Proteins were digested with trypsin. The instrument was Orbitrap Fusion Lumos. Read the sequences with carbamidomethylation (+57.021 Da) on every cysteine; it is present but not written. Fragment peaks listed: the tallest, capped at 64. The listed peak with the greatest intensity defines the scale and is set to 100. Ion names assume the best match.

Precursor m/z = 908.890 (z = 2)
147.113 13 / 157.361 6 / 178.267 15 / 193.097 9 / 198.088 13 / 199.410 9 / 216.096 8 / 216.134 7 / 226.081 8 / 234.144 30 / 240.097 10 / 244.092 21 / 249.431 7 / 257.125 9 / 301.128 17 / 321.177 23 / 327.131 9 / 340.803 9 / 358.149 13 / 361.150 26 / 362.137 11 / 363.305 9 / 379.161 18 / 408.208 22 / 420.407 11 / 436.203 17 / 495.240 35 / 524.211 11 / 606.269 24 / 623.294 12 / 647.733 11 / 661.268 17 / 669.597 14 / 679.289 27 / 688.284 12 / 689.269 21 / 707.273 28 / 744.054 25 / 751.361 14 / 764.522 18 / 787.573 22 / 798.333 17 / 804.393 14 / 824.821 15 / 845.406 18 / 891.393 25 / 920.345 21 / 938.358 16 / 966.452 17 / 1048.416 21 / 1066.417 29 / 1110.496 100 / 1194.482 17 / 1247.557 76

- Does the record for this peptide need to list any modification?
  Modifications to report: none.

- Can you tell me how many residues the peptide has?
  Residues: 17.

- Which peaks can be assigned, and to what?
  147.113 -> y1 | 234.144 -> y2 | 321.177 -> y3 | 408.208 -> y4 | 495.240 -> y5 | 623.294 -> y6 | 751.361 -> y7 | 966.452 -> y9 | 1110.496 -> y11 | 1247.557 -> y12 | 244.092 -> b3 | 707.273 -> b6 | 938.358 -> b9 | 1066.417 -> b10 | 1194.482 -> b11 | 216.134 -> y2-H2O | 606.269 -> y6-NH3 | 226.081 -> b3-H2O | 689.269 -> b6-H2O | 920.345 -> b9-H2O | 1048.416 -> b10-H2O | 216.096 -> a3 | 257.125 -> internal-QQ | 301.128 -> internal-YH | 327.131 -> internal-YY | 358.149 -> internal-YHG

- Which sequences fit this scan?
  - EGGYYHGSSQQQSSSSK (0.99)

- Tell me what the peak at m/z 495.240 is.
  m/z 495.240 is due to y5, that is, the last 5 residues (SSSSK), charge 1+.

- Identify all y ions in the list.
  y1, y2, y3, y4, y5, y6, y7, y9, y11 and y12.

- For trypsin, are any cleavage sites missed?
  None were missed.